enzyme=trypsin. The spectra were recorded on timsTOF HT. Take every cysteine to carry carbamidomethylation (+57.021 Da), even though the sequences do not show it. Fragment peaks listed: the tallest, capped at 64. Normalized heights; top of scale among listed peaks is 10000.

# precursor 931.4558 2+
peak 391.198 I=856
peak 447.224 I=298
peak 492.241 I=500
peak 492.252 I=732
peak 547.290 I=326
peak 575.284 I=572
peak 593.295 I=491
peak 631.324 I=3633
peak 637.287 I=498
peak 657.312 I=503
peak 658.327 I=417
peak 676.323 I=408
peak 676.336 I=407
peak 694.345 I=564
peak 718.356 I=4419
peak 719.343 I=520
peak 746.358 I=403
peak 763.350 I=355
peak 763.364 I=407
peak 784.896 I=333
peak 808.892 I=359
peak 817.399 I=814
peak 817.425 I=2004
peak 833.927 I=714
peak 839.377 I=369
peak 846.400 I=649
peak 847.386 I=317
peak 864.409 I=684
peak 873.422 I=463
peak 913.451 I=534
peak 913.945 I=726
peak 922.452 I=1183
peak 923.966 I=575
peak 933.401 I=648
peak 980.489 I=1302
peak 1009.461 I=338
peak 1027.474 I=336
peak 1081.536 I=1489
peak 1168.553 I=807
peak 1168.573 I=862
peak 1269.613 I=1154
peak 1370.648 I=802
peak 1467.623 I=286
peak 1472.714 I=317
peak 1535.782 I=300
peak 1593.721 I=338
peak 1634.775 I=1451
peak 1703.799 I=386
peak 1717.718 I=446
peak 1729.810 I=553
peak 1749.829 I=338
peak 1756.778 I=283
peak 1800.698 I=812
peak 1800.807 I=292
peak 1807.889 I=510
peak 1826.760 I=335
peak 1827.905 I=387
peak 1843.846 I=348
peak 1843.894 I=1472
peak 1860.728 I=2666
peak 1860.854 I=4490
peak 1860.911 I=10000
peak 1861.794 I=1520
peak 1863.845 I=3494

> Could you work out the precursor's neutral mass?
Take the m/z, subtract 1.00728, multiply what remains by 2, and you get 1860.897 Da.

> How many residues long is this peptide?
Peptide length = 17 residues.

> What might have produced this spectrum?
INYTTTSTYVSPGCGIK
Confidence: high, 99%

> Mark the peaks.
  391.198 b3
  447.224 internal YVSP
  492.241 b4
  575.284 b5-H2O
  593.295 b5
  631.324 y6
  676.336 b6-H2O
  694.345 b6
  718.356 y7
  763.364 b7-H2O
  808.892 y15-H2O 2+
  817.425 y8
  864.409 b8-H2O
  922.452 parent-H2O 2+
  980.489 y9
  1027.474 b9-H2O
  1081.536 y10
  1168.573 y11
  1269.613 y12
  1634.775 y15